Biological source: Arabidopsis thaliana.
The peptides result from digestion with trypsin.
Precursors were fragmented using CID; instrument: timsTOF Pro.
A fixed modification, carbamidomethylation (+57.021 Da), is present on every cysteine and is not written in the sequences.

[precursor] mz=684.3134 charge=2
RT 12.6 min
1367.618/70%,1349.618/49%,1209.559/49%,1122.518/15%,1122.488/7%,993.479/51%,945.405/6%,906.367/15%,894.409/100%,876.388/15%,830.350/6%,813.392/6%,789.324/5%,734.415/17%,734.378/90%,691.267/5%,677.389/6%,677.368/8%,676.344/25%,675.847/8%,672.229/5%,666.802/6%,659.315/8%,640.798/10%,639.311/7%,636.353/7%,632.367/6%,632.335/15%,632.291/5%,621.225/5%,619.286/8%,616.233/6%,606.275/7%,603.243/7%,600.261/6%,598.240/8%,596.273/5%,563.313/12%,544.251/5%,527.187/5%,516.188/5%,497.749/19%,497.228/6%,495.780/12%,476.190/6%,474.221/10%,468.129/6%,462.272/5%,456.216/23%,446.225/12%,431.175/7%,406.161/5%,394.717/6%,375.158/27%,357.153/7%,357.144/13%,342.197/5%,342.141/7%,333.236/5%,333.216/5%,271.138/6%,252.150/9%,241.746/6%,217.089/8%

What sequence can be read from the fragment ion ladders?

Precursor: m/z 684.3134; charge: 2+; neutral mass: 1366.612 Da.

y ladder, read from the C-terminal end, beginning with water plus a proton (19.018):
y? 333.216: +314.198 = a gap, not read here
y? 563.313: +230.097 = a gap consistent with E + T, or M + V
y? 734.378: +171.065 = a gap consistent with G + N
y? 894.409: +160.031 = C(+57.02)
y? 993.479: +99.070 = V
y? 1122.518: +129.039 = E
y? 1209.559: +87.041 = S
Beyond the last y ion, up to the whole peptide (MH+): 158.06 = a gap consistent with A + S, or G + T

b ions: N-terminus first, starting mass one proton (1.007):
b? 375.158: +374.151 = a gap, not read here
b? 474.221: +99.063 = V
b? 691.267: +217.046 = a gap consistent with C(+57.02) + G
b? 906.367: +215.100 = a gap consistent with N + T, or Q + S

Given the precursor mass, the b ion at 691.267 and the y ion at 734.378 break bonds that are 57.02 apart: G
Given the precursor mass, the b ion at 691.267 and the y ion at 563.313 break bonds that are 114.05 apart: N
Given the precursor mass, the b ion at 906.367 and the y ion at 563.313 break bonds that are 101.05 apart: T
Given the precursor mass, the b ion at 906.367 and the y ion at 333.216 break bonds that are 129.04 apart: E

Sequence with mass gaps: <158.06>SEVCGNTE<314.198>.

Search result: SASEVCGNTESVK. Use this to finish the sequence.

SA weighs 158.069, for the gap of 158.06.
SVK weighs 314.195, for the gap of 314.198.
Its calculated mass is 1366.603 Da, and the precursor gives 1366.612.

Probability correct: 0.99
Assigned peaks:
333.216: y3
563.313: y5
734.378: y7
894.409: y8
993.479: y9
497.228: y9^2
1122.518: y10
1209.559: y11
640.798: y12^2
375.158: b4
474.221: b5
691.267: b7
906.367: b9
876.388: y8-18
596.273: y11-18^2
632.291: y12-17^2
357.144: b4-18
456.216: b5-18
616.233: b6-18
446.225: a5
1367.618: p
431.175: internal VCGN